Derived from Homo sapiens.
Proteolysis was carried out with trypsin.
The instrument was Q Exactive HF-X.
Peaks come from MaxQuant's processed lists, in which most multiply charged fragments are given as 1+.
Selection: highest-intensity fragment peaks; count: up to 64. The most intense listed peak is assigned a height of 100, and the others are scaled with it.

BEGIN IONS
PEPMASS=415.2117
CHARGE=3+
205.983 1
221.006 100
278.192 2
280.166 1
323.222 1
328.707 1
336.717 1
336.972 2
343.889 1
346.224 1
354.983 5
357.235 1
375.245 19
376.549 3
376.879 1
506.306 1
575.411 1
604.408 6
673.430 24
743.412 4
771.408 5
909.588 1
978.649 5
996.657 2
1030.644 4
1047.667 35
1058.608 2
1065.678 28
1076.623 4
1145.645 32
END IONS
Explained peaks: 375.245 [y3+]; 604.408 [b5-H3PO4+]; 978.649 [y8-H3PO4+]; 771.408 [b6-H3PO4+]; 1076.623 [y8+]; 1058.608 [y8-H2O+]; 278.192 [y2+]; 357.235 [y3-H2O+]; 280.166 [b3-H3PO4+]
Peptide call: S(+79.97)PLR(+6.02)R(+6.02)S(+79.97)PPR(+6.02)
Estimated confidence: 90%
Not ruled out: none
Precursor mass error: -0.1 ppm | Cleavages seen: 3 of 8 | From protein: RNA-binding protein 14 (RBM14, Q96PK6) | Protein's organism: Homo sapiens | Order not shown by the fragments: P2-S6, P8-R9